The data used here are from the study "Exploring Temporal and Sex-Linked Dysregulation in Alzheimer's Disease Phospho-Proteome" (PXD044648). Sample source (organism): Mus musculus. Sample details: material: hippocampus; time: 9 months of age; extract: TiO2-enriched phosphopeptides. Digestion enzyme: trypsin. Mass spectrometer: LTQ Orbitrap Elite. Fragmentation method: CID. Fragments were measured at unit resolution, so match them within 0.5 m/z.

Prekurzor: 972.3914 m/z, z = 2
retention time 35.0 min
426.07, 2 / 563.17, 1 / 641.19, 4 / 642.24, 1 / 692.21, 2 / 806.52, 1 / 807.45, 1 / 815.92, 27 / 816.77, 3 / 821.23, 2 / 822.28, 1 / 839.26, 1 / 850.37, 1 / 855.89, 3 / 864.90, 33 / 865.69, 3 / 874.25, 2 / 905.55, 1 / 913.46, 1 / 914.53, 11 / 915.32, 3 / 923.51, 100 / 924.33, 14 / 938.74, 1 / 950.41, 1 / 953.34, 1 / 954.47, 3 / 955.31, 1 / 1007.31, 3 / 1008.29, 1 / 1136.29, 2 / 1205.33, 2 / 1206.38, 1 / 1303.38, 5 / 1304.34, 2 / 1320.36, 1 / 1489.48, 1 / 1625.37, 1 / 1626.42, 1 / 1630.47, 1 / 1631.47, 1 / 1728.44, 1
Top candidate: SKPAAADS[Phospho]EGEEEEDTAK 99%
Modified residues: phosphorylation on S8 | Elemental formula: C74H119N20O39P | Mass error: +0.1 ppm | Matched intensity: 75% | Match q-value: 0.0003 | Organism: Mus musculus | Order not fixed by the main ion series: S1-K2, P3-D7, S8-E9, G10-E11, E14-K18
Ion assignments:
563.17: y5
641.19: b7
692.21: y6
815.92: y16-H3PO4++
821.23: y7
822.28: y7 13C
839.26: b9-H3PO4
855.89: y16-H2O++
864.90: y16++
923.51: prec-H3PO4++
1007.31: y9
1008.29: y9 13C
1205.33: y11-H3PO4
1206.38: y11-H3PO4 13C
1303.38: y11
1304.34: y11 13C
1320.36: y12-H3PO4